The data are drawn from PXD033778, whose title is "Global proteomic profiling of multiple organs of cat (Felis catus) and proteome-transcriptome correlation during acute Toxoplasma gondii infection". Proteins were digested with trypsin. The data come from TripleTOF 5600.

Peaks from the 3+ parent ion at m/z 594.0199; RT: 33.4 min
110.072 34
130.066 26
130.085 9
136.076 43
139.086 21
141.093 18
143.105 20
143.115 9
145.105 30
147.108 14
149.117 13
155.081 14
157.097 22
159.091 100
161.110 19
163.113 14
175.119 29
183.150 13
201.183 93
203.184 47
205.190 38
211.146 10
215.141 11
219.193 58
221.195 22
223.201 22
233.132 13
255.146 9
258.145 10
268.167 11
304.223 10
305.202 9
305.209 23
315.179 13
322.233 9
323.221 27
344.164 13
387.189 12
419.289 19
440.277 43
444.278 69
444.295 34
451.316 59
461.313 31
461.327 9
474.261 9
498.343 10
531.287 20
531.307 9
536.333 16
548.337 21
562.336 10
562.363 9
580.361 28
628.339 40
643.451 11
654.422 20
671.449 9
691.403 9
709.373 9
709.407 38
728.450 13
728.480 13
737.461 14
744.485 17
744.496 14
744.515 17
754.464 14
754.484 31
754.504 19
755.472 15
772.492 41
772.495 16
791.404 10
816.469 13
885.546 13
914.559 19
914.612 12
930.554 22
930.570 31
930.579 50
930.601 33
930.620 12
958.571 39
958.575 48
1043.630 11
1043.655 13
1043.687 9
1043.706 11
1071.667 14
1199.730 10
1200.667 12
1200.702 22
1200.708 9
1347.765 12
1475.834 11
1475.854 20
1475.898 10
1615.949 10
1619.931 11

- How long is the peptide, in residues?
  Length: 9 residues.

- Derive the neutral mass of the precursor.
  1779.038 Da; that is (m/z − 1.00728) times 3.

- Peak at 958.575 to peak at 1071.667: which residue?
  The step is 113.092; leucine or isoleucine (L/I) has residue mass 113.084 and matches it.

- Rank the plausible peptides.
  {"(+304.21)-RPLTWIEEK(+304.21)": 0.99}

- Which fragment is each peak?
  y_1 = 451.32, y_2 = 580.36, y_3 = 709.41, b_1 = 461.31, b_3 = 671.45, b_4 = 772.50, b_5 = 958.58, b_6 = 1071.67, b_6++ = 536.33, b_7 = 1200.70, b_3-NH3 = 654.42, b_4-H2O = 754.48, b_4-NH3 = 755.47, a_3 = 643.45, a_5 = 930.58, immonium W = 159.09

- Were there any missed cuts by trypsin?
  No, none.

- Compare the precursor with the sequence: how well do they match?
  m/z calculated: 594.0241. Resulting error: -7.0 ppm.

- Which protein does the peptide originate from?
  Biliverdin reductase catalytic domain-containing protein (A0ABI7VQR8), residues 107 to 115; it is shared, with other genes numbering 3.